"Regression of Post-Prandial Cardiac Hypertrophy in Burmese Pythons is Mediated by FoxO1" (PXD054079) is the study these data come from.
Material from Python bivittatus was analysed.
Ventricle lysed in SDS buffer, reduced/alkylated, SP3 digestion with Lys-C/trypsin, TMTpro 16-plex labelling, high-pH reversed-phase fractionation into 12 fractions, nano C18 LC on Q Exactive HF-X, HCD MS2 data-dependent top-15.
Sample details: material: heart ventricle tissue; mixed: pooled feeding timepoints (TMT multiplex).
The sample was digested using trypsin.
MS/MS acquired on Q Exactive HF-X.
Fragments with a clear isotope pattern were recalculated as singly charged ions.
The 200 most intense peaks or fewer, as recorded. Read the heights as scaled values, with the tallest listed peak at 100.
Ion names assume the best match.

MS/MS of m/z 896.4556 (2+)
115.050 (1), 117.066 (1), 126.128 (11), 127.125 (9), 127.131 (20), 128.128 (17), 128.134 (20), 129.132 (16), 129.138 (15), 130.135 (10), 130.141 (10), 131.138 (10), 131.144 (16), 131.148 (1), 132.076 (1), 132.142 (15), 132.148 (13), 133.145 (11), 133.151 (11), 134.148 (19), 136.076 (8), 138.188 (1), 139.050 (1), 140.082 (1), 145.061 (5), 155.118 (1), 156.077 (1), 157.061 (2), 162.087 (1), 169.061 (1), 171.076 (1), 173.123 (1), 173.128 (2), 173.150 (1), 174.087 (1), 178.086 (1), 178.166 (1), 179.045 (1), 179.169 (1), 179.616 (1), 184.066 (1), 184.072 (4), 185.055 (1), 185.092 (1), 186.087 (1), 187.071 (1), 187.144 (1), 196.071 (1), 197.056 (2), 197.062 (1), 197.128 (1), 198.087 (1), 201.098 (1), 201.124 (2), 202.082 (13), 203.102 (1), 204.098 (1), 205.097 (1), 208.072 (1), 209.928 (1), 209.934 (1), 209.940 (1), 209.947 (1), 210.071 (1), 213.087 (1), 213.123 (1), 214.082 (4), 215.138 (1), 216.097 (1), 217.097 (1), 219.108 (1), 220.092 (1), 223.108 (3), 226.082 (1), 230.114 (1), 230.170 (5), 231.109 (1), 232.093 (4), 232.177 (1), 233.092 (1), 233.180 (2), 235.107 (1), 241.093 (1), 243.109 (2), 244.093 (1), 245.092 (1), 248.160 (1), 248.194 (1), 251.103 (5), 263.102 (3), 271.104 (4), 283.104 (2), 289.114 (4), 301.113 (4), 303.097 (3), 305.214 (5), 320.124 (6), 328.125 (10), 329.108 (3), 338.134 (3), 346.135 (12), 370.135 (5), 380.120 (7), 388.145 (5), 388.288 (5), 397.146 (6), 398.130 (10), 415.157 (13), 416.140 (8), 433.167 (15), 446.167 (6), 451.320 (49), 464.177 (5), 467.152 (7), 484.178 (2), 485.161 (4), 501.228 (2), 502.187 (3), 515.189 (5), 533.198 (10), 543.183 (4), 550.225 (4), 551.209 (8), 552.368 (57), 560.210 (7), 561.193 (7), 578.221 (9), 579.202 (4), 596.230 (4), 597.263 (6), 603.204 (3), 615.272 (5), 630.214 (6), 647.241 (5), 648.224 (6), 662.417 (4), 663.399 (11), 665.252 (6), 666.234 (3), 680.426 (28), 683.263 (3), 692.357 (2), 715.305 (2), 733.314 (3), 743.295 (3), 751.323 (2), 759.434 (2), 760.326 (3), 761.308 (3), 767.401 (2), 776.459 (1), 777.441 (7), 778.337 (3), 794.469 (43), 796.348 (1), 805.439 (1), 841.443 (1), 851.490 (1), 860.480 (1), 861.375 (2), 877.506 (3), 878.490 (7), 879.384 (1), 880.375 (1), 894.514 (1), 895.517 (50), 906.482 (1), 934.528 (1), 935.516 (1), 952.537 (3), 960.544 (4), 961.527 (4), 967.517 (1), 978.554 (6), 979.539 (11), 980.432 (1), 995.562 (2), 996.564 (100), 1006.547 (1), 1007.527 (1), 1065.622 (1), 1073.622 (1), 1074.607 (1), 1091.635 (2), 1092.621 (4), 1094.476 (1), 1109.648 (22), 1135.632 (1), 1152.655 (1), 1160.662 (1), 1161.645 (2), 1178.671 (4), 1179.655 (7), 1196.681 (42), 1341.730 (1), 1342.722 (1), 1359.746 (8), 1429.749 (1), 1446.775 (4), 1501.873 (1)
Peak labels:
451.320,y1
552.368,y2
680.426,y3
794.469,y4
996.564,y6
1109.648,y7
1196.681,y8
1359.746,y9
1446.775,y10
145.061,b2
232.093,b3
346.135,b4
433.167,b5
596.230,b6
683.263,b7
796.348,b8
662.417,y3-H2O
663.399,y3-NH3
776.459,y4-H2O
777.441,y4-NH3
877.506,y5-H2O
878.490,y5-NH3
978.554,y6-H2O
979.539,y6-NH3
1091.635,y7-H2O
1092.621,y7-NH3
1178.671,y8-H2O
1179.655,y8-NH3
1341.730,y9-H2O
1342.722,y9-NH3
1429.749,y10-NH3
214.082,b3-H2O
328.125,b4-H2O
329.108,b4-NH3
415.157,b5-H2O
416.140,b5-NH3
578.221,b6-H2O
579.202,b6-NH3
665.252,b7-H2O
666.234,b7-NH3
778.337,b8-H2O
879.384,b9-H2O
880.375,b9-NH3
980.432,b10-H2O
1094.476,b11-H2O
117.066,a2
204.098,a3
173.128,internal SI-CO
174.087,internal SN-CO
184.072,internal SN-H2O
185.092,internal TT-H2O
187.144,internal IT-CO
197.128,internal IT-H2O
198.087,internal TN-H2O
201.124,internal SI
202.082,internal SN
203.102,internal TT
215.138,internal IT
216.097,internal TN
223.108,internal SY-CO
230.114,internal QT
233.092,internal SY-H2O
243.109,internal NQ
251.103,internal SY
271.104,internal SNS-H2O
289.114,internal SNS
320.124,internal SYS-H2O
338.134,internal SYS
136.076,immonium Y
305.214,intact tag
126.128,reporter
127.125,reporter
127.131,reporter
128.128,reporter
128.134,reporter
129.132,reporter
129.138,reporter
130.135,reporter
130.141,reporter
131.138,reporter
131.144,reporter
131.148,reporter
132.142,reporter
132.148,reporter
133.145,reporter
133.151,reporter
134.148,reporter
Match: SGSNSYSITTNQTK[+304.2071]
Posterior probability: 99%
Alternatives: nothing close
Formula: C68[13C]7H123N19[15N]2O29 | Intensity explained: 74% | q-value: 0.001 | Protein match: Sorbin and SH3 domain-containing protein 2 isoform X1 (SORBS2, A0A9F5MUI1) | Species: Python bivittatus | Neutral mass: 1790.897 Da | Order not fixed by the main ion series: S1-G2